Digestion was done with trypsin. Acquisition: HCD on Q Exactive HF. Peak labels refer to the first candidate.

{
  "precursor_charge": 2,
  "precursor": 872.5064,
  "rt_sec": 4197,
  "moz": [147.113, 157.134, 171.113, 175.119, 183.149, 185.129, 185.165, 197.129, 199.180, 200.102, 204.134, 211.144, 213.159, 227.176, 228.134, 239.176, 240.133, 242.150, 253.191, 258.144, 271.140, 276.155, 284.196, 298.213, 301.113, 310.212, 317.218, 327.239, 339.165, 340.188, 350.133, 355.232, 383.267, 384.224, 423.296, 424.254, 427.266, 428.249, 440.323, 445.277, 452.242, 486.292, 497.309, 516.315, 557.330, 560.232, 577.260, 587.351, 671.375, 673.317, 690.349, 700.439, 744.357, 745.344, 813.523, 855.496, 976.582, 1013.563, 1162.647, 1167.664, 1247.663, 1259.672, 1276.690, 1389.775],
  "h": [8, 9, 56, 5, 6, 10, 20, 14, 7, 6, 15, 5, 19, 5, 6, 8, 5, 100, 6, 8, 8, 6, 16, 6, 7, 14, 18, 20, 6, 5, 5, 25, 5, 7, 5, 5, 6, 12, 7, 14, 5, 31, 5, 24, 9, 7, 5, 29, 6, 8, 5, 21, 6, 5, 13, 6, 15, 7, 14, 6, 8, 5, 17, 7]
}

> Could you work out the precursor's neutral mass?
Result 1742.998 Da; calc: (m/z − 1.00728) × 2.

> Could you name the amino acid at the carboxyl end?
Residue: lysine (K).

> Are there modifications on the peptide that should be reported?
No.

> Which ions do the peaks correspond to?
y1 at 147.113, internal-LA-28 at 157.134, b2 at 171.113, internal-LA at 185.129, internal-LL-28 at 199.180, internal-AQ at 200.102, y2 at 204.134, internal-LL at 227.176, internal-LN at 228.134, b3 at 242.150, internal-AAQ at 271.140, internal-LAL at 298.213, internal-NGE at 301.113, y3 at 317.218, a4 at 327.239, internal-GEY at 350.133, b4 at 355.232, internal-LAAQ at 384.224, y4-18 at 427.266, y4-17 at 428.249, y4 at 445.277, y5 at 516.315, y6 at 587.351, y7 at 700.439, y8 at 813.523, y9 at 976.582, y11 at 1162.647, y12-17 at 1259.672, y12 at 1276.690, y13 at 1389.775

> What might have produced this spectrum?
GLALLNGEYLLAAQLGK
Chance of being right: 99%
Lower-ranked matches: -
Likely interfering peptide: LVLGLSFSAALNAPIEK, charge 2, m/z 872.01; its peaks: b2 at 213.159, y2 at 276.155, b4 at 383.267, y4 at 486.292, y5 at 557.330, y6 at 671.375, y8 at 855.496, y10 at 1013.563, y12 at 1247.663